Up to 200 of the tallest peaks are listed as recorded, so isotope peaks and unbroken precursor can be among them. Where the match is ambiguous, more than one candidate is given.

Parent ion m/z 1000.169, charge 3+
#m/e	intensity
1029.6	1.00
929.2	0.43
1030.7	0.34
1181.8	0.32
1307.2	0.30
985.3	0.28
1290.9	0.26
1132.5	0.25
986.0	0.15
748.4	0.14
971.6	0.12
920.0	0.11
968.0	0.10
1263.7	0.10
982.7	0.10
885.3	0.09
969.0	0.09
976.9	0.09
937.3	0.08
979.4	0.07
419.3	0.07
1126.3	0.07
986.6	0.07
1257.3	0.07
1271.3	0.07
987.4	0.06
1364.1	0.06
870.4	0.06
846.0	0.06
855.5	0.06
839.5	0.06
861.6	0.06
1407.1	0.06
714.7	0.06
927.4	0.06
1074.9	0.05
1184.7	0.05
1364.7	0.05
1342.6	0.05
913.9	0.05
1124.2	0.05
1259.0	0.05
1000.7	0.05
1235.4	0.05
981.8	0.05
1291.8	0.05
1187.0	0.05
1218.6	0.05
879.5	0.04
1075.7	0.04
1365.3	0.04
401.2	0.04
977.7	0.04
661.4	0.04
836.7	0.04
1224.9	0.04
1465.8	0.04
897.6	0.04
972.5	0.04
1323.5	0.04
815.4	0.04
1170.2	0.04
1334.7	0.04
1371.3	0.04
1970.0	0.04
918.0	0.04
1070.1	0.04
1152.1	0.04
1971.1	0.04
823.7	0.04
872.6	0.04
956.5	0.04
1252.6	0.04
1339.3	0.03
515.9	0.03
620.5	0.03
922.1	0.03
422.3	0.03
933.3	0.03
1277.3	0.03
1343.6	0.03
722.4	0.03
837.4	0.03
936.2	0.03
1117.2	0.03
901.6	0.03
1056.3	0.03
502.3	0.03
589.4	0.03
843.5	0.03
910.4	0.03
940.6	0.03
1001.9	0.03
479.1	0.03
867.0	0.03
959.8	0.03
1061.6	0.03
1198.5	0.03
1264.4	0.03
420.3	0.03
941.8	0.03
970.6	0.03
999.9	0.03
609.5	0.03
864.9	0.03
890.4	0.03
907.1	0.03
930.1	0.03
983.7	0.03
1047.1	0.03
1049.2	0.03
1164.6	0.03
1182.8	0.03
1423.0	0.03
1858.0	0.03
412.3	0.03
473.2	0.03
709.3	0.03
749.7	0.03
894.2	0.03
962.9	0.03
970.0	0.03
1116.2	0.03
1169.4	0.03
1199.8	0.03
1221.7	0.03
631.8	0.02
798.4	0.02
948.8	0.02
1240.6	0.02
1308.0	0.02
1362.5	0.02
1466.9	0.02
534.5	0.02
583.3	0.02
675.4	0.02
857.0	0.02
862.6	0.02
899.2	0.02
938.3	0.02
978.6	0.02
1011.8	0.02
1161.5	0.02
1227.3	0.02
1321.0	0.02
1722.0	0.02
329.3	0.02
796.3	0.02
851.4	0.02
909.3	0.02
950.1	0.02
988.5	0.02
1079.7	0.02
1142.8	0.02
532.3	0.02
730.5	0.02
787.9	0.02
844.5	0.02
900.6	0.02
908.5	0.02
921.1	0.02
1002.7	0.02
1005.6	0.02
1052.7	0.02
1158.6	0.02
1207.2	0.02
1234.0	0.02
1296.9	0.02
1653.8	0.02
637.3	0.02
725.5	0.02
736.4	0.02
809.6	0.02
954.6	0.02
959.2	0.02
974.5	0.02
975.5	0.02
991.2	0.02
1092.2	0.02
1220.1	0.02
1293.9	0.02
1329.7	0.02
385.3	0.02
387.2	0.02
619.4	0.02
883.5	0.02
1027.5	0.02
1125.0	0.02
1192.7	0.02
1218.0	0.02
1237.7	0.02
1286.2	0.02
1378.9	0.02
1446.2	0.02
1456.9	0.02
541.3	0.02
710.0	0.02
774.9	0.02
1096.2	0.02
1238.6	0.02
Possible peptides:
#1 VSAESYVDYLQNSDRELPALSEIFPR: good
Elemental formula: C133H204N34O45 | Monoisotopic mass: 2997.4720 Da | Share of listed intensity explained: 36% | Protein match: REH2-associated factor 2 (H2F2, Q584U2) | Taxon: Trypanosoma brucei | Neutral mass: 2997.485 Da
Interpreted peaks: 419.3 [y3+]; 532.3 [y4+]; 661.4 [y5+]; 748.4 [y6+]; 861.6 [y7+]; 1029.6 [y9+]; 1142.8 [y10+]; 1132.5 [y19++]; 1181.8 [y20++]; 851.4 [b8+]; 929.2 [b16++]; 1970.0 [b17+]; 985.3 [b17++]; 1290.9 [b23++]; 920.0 [b16-H2O++]; 976.9 [b17-H2O++ or b17-NH3++]; 420.3 [y3+ iso1]; 862.6 [y7+ iso1]; 1030.7 [y9+ iso1]; 1971.1 [b17+ iso1]

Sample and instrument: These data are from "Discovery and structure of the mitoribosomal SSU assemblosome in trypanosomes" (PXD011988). Organism: Trypanosoma brucei brucei TREU927. Reduction (TCEP), alkylation (iodoacetamide), Lys-C and trypsin digestion, Sep-Pak tC18 cleanup; LC-MS/MS on LTQ Orbitrap Elite, 120,000 resolution MS1, ion trap fragmentation. Sample conditions: strain: TREU927; material: affinity-purified mitoribosomal small subunit assembly intermediate. Digestion of the proteins employed trypsin. MS/MS acquired on LTQ Orbitrap Elite. Expect fragment mass errors of up to 0.5 m/z.